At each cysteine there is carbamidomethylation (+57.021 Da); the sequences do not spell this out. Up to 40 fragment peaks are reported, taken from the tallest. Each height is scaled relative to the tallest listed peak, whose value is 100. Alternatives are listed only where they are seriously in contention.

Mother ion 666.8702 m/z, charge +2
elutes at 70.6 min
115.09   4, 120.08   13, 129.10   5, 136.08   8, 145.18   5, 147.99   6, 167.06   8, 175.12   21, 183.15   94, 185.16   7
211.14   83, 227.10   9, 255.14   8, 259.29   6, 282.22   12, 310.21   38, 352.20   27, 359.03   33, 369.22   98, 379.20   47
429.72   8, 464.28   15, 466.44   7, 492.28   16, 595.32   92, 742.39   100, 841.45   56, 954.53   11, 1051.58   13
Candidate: (-17.03)-QAVPLVFPEPPR
Match probability: 99%
Mods: cyclisation to pyroglutamate on the N-terminus
Chemical formula: C64H97N15O16
Calculated monoisotopic mass: 1331.7238 Da
Error: +1.6 ppm
Explained intensity: 87%
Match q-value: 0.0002
Protein match: DNA-directed RNA polymerase subunit beta (rpoB, S6A7Z5)
Measured neutral mass: 1331.726 Da
Residues the ladder does not order: Q1-V3, P8-E9
Annotation:
175.12 → y1
369.22 → y3
595.32 → y5
742.39 → y6
841.45 → y7
954.53 → y8
1051.58 → y9
379.20 → b4
492.28 → b5
255.14 → y2-NH3
352.20 → y3-NH3
464.28 → a5
183.15 → internal-PL-CO
211.14 → internal-PL
227.10 → internal-PE
310.21 → internal-VPL
120.08 → immonium F

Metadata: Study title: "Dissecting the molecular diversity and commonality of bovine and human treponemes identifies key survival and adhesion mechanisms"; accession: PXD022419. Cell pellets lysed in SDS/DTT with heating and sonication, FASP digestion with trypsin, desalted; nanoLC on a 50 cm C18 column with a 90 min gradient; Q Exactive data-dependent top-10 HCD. The sample: organism: Treponema pedis; material: cell pellet. Enzyme used for proteolysis: trypsin. MS used: Q Exactive.